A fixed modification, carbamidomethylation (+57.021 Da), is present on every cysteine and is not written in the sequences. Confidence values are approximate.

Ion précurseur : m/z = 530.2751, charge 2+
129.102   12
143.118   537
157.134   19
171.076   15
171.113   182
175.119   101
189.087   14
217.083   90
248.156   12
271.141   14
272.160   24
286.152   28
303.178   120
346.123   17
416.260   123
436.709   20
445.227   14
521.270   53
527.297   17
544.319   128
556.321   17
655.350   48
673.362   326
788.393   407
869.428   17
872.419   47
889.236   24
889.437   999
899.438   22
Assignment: GITDEQIQR [very strong]
Mods: none
Chemical formula: C43H74N14O17
Theoretical neutral mass: 1058.5356 Da
Share of listed intensity explained: 96%
Taxon: Trichoplusia ni
Order not fixed by the main ion series: G1-I2
Labelled peaks: 889.437 -> y7+ | 143.118 -> a2+ | 788.393 -> y6+ | 673.362 -> y5+ | 171.113 -> b2+ | 544.319 -> y4+ | 416.260 -> y3+ | 303.178 -> y2+ | 175.119 -> y1+ | 217.083 -> int(TD) | 521.270 -> precursor-H2O++ | 655.350 -> y5-H2O+ | 872.419 -> y7-NH3+ | 286.152 -> y2-NH3+ | 272.160 -> b3+ | 436.709 -> y7-NH3++ | 346.123 -> int(TDE) | 527.297 -> y4-NH3+ | 445.227 -> y7++ | 189.087 -> int(TD-CO)

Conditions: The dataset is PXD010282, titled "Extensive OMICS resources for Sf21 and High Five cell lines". The study covers Spodoptera frugiperda and Trichoplusia ni. The sample: strain: High Five; material: cells; extract: tryptic peptides, high pH reversed-phase prefractionated; method: MaxQuant Andromeda peak list, HCD FTMS. Proteins were cut into peptides with trypsin. Multiply charged fragments may be listed at their singly charged m/z, since the data were charge-deconvoluted.